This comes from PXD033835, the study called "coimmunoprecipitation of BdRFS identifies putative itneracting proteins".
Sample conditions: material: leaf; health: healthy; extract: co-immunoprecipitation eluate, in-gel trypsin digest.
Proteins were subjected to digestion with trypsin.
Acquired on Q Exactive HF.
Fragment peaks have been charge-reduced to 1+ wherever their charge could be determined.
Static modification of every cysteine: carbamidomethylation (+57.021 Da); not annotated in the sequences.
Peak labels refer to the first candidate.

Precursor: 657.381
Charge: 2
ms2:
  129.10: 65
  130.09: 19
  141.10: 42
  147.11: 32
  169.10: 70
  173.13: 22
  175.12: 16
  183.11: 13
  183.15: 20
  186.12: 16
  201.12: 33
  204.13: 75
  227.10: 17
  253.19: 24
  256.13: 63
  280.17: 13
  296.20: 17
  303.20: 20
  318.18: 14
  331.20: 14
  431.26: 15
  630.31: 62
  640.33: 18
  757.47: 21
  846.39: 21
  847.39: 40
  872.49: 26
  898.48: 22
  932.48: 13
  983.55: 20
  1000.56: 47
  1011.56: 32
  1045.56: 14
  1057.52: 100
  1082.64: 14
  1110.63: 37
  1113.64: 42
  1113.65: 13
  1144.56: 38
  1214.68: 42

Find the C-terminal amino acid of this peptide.
Lysine (K).

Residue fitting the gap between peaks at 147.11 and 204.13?
Taking the difference yields 57.02, in agreement with glycine (G), residue mass 57.02.

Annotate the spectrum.
y1 (147.11); y2 (204.13); y3 (303.20); y7 (757.47); y8 (872.49); y9 (1000.56); y10 (1113.64); y11 (1214.68); b2 (201.12); b8 (898.48); b9 (1011.56); b10 (1110.63); y1-H2O (129.10); y1-NH3 (130.09); y2-H2O (186.12); b2-H2O (183.11); b3-H2O (296.20); a2 (173.13); a10 (1082.64)

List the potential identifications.
VTIQDGRQLVGK
Confidence in the match: 0.99

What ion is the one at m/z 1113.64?
That peak, m/z 1113.64, is y10: the last 10 residues (IQDGRQLVGK), charge 1+.

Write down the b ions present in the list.
b2, b8, b9 and b10.

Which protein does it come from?
Small nuclear ribonucleoprotein-associated protein (LOC106865937, A0A0Q3S6F6), residues 19 to 30.

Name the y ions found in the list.
y1, y2, y3, y7, y8, y9, y10 and y11.